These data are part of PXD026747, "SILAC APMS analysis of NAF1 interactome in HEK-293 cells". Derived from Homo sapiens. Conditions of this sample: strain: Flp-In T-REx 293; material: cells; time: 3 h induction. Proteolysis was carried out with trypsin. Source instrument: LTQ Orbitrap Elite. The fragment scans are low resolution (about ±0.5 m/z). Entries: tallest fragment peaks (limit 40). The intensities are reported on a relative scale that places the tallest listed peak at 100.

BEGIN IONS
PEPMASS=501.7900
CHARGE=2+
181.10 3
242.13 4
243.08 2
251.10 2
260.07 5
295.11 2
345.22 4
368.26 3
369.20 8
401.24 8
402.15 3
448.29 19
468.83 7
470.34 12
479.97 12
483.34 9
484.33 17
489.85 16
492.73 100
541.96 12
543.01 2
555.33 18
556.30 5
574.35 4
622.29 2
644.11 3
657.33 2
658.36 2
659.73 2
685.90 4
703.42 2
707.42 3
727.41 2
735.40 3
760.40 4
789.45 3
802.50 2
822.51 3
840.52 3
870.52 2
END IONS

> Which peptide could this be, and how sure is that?
R(+6.02)LGDSSLSR(+6.02)
Probability: 0.99

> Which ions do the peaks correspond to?
181.10 -> y1 | 251.10 -> y2-NH3 | 448.29 -> b4 | 492.73 -> precursor-H2O^2 | 555.33 -> y5 | 556.30 -> y5+i | 622.29 -> b6 | 707.42 -> a7 | 727.41 -> y7 | 735.40 -> b7 | 840.52 -> y8

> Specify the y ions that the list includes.
y1, y5, y7 and y8.